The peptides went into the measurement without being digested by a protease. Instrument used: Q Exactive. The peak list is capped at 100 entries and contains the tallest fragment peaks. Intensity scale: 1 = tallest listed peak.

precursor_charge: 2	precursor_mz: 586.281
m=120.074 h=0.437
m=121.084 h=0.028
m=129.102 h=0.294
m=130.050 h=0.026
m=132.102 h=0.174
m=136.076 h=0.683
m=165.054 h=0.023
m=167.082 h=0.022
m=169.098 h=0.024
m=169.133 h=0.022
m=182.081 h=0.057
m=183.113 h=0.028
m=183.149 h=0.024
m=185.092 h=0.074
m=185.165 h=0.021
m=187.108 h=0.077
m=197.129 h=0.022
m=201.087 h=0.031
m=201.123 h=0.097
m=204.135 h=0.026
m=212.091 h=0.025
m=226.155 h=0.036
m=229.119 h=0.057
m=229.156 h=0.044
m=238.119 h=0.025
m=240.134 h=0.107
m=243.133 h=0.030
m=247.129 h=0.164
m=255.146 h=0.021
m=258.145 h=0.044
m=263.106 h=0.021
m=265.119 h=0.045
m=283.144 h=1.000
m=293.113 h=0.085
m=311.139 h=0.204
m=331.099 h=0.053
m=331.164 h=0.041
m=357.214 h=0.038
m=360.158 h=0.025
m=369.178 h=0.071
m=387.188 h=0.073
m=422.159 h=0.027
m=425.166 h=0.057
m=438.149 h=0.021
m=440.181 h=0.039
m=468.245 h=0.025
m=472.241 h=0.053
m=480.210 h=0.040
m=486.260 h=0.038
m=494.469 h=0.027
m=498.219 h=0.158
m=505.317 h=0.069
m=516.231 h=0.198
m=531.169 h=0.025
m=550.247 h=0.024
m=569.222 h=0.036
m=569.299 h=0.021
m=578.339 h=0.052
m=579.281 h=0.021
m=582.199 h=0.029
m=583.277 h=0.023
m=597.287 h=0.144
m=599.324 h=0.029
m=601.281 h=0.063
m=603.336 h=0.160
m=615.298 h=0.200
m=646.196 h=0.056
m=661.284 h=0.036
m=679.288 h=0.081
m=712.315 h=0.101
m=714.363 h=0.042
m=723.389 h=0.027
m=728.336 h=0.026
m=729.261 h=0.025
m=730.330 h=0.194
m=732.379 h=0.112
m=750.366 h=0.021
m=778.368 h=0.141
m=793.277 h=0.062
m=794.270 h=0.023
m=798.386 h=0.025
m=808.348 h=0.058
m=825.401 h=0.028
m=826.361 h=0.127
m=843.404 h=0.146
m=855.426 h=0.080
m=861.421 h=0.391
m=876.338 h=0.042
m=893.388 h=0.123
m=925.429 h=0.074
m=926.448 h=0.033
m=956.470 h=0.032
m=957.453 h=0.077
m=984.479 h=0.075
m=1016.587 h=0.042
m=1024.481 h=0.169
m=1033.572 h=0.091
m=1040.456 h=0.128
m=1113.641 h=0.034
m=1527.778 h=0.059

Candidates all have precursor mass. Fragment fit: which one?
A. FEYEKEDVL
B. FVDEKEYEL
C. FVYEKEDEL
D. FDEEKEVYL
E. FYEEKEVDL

Option E.

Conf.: confident
Peak identities: 132.102 = y1+ +L, 247.129 = y2+ +D, 603.336 = y5+ +KEV, 732.379 = y6+ +E, 861.421 = y7+ +E, 1024.481 = y8+ +Y, 311.139 = b2+ +FY, 440.181 = b3+ +E, 569.222 = b4+ +E, 826.361 = b6+ +KE, 925.429 = b7+ +V, 1040.456 = b8+ +D, 229.119 = y2-H2O+, 714.363 = y6-H2O+, 843.404 = y7-H2O+, 808.348 = b6-H2O+, 283.144 = a2+, 240.134 = int EK-H2O, 258.145 = int EK, 265.119 = int YE-CO, 293.113 = int YE, 357.214 = int KEV, 369.178 = int EEK-H2O, 387.188 = int EEK, 472.241 = int KEVD, 516.231 = int EEKE, 550.247 = int YEEK, 136.076 = imm. Y